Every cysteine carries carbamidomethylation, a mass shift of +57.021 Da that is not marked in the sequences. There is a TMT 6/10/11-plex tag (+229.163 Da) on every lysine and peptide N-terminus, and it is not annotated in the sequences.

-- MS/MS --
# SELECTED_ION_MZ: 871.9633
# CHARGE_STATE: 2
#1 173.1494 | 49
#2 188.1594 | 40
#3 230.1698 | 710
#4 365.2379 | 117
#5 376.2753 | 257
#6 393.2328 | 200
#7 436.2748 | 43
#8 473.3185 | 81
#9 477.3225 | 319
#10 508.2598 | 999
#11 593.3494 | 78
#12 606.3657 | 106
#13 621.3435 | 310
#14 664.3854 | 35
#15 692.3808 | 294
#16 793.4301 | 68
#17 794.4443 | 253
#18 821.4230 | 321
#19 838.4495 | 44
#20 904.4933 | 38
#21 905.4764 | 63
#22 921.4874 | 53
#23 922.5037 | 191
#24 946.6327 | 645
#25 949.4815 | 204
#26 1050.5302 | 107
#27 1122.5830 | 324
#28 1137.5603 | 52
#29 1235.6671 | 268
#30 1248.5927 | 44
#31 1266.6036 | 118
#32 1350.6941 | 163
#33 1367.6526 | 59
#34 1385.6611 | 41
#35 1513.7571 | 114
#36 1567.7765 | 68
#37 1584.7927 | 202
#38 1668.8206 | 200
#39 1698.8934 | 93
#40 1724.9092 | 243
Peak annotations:
376.28,y(1) +K
477.32,y(2) +T
606.37,y(3) +E
794.44,y(5) +TS
922.50,y(6) +Q
1122.58,y(8) +AE
1235.67,y(9) +I
1350.69,y(10) +D
393.23,b(1) +Y
508.26,b(2) +D
621.34,b(3) +I
692.38,b(4) +A
821.42,b(5) +E
949.48,b(6) +Q
1050.53,b(7) +T
1137.56,b(8) +S
1266.60,b(9) +E
1367.65,b(10) +T
904.49,y(6)-H2O
905.48,y(6)-NH3
1248.59,b(9)-H2O
365.24,a(1)
593.35,a(3)
664.39,a(4)
793.43,a(5)
921.49,a(6)
230.17,whole tag
Candidate: YDIAEQTSETK [confident, 99%]
PTMs: only the fixed ones
Elemental formula: C70[13C]8H125N15[15N]2O27
Monoisotopic mass: 1741.9140 Da
Matched intensity: 76%
Source protein: ATP-dependent Clp protease ATP-binding subunit ClpC (clpC, Q99W78)
Residues: 803-813
Neutral mass: 1741.912 Da
Stretches of unproven order: none

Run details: The analysed material came from Staphylococcus aureus. The sample: tmt mix: ticagrelor doses and temperatures (2D thermal proteome profiling). Proteins were cut into peptides with trypsin. For these measurements the instrument was Q Exactive.